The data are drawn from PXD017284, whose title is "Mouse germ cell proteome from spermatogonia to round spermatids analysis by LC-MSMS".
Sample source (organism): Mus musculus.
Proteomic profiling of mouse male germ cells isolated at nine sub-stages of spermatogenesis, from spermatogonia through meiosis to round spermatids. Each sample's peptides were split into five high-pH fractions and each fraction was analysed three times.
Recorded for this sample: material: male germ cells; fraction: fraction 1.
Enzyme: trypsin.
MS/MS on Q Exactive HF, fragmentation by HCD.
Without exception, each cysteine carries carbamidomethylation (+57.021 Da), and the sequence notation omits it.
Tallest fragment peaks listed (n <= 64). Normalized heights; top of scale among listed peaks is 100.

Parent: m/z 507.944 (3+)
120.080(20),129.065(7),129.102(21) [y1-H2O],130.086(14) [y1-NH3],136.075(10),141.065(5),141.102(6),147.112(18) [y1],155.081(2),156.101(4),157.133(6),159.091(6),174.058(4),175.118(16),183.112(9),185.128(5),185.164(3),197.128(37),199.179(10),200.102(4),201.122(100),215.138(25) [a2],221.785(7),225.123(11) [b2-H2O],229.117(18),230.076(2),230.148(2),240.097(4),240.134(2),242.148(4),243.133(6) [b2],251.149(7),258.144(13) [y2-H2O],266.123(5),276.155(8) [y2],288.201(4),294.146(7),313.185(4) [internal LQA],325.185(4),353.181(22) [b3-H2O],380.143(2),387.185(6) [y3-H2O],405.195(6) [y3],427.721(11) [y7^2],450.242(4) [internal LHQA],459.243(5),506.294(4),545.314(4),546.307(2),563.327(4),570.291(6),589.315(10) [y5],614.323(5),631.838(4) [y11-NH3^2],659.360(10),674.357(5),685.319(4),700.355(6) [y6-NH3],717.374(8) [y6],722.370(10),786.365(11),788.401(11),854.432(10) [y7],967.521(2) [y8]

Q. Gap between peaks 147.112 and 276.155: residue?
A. It works out to 129.043, which fits glutamate (E) (residue mass 129.043).

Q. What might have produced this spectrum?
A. {"ELQALLHQAIEEK": "almost certain, 99%"}

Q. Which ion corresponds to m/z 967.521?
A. It is y8 at m/z 967.521: the last 8 residues (LHQAIEEK), charge 1+.

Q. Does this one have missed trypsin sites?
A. Zero.

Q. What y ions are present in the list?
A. y1, y2, y3, y5, y6, y7 and y8.